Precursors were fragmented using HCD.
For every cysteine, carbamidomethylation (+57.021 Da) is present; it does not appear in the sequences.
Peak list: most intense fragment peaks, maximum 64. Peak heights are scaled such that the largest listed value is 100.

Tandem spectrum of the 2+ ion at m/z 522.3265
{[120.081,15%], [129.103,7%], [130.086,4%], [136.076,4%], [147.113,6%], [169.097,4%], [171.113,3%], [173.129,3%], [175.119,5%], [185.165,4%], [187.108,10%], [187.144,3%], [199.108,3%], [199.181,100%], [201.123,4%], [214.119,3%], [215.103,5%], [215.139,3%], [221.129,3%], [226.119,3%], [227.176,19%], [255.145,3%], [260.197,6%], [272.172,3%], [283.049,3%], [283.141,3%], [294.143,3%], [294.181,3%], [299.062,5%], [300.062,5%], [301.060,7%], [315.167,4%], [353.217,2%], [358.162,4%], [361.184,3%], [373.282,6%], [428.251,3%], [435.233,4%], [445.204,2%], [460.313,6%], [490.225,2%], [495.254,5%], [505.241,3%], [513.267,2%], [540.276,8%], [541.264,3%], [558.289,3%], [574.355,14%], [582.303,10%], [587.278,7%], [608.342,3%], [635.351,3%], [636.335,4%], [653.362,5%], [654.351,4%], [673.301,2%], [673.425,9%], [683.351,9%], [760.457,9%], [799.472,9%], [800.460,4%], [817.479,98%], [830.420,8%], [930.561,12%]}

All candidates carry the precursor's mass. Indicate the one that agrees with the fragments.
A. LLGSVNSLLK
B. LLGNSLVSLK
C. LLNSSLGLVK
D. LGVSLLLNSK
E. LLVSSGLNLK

Best fit: A
Matches (b and y ions) = 10 for A, 6 for B, 5 for C, 4 for D and 5 for E.

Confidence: 0.99
Identified fragments: y1-18 = 129.103; y1-17 = 130.086; y1 = 147.113; SV-18 internal = 169.097; LG internal = 171.113; SL-28 internal = 173.129; SV internal = 187.108; a2 = 199.181; SL internal = 201.123; VN internal = 214.119; b2 = 227.176; y2 = 260.197; NSL internal = 315.167; b4-18 = 353.217; y3 = 373.282; NSLL internal = 428.251; y4 = 460.313; y5 = 574.355; b7-18 = 653.362; b7-17 = 654.351; y6 = 673.425; y7 = 760.457; y8-18 = 799.472; y8 = 817.479; y9 = 930.561